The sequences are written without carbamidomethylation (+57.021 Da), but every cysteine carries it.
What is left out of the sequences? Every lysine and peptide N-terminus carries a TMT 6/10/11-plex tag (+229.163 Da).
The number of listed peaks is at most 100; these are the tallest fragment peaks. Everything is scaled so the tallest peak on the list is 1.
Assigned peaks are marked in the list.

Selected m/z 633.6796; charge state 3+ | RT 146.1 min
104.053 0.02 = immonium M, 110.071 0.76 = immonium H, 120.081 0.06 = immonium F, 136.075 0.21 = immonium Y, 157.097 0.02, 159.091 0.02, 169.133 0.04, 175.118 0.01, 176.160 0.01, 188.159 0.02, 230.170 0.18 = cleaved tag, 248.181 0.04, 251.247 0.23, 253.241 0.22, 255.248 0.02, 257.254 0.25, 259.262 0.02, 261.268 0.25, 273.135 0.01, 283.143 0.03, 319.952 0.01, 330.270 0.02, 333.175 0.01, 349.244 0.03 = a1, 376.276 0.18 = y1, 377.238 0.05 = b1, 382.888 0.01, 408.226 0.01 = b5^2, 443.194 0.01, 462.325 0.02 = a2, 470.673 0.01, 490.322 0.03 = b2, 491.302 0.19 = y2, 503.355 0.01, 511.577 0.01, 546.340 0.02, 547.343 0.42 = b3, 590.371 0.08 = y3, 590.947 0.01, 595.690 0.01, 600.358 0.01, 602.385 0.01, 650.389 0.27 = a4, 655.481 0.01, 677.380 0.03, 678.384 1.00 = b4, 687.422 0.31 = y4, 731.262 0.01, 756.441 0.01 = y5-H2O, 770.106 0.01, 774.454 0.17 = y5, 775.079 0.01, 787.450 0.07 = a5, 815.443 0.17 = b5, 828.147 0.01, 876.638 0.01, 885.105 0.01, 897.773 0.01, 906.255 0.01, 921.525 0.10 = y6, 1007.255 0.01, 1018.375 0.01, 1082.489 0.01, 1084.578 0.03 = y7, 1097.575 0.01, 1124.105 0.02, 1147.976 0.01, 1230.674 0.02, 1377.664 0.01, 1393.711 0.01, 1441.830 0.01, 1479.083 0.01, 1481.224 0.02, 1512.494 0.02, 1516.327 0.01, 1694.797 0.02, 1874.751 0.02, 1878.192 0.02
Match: FIGMHYFSPVDK 0.99
Mods: only the fixed ones
Calculated mass: 1898.0166 Da
Mass error: +0.2 ppm
Cleavages seen: 11 of 11
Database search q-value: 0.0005
Species: Mytilus galloprovincialis
Observed mass: 1898.017 Da

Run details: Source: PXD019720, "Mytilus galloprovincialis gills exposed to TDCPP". Derived from Mytilus galloprovincialis. Sample details: run type: fraction series; material: gills; mixed conditions: control, solvent control (acetone) and TDCPP 10 µg/L at 7 and 28 days; extract: high pH reversed-phase peptide fraction; fraction: fraction 8. Enzyme: trypsin. The peptides were measured on LTQ Orbitrap Elite.